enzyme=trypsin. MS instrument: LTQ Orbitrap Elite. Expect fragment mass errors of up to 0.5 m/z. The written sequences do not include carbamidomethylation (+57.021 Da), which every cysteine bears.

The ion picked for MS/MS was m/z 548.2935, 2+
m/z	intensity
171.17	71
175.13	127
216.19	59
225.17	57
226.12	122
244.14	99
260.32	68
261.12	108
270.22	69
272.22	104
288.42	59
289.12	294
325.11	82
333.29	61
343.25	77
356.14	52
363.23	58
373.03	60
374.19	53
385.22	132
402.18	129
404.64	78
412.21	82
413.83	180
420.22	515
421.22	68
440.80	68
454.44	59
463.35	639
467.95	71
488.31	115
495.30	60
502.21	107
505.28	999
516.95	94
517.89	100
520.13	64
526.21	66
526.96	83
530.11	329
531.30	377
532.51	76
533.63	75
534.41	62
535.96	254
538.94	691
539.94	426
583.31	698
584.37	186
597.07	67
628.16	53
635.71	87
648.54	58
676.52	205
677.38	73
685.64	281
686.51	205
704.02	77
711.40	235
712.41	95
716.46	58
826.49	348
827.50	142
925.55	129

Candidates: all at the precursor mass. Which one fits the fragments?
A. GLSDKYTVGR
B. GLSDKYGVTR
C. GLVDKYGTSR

Pick C, GLVDKYGTSR.

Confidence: 0.99
Explained peaks:
- 583.31: y(5)
- 538.94: parent-H2O^2+
- 463.35: y(8)^2+
- 420.22: y(4)
- 826.49: y(7)
- 711.40: y(6)
- 676.52: b(6)
- 584.37: y(5) isotope
- 413.83: y(7)^2+
- 827.50: y(7) isotope
- 385.22: b(4)
- 402.18: y(4)-H2O
- 925.55: y(8)
- 175.13: y(1)
- 244.14: y(2)-H2O
- 712.41: y(6) isotope
- 677.38: b(6) isotope
- 171.17: b(2)
- 270.22: b(3)
- 421.22: y(4) isotope
- 495.30: b(5)-H2O
- 363.23: y(3)
- 716.46: b(7)-NH3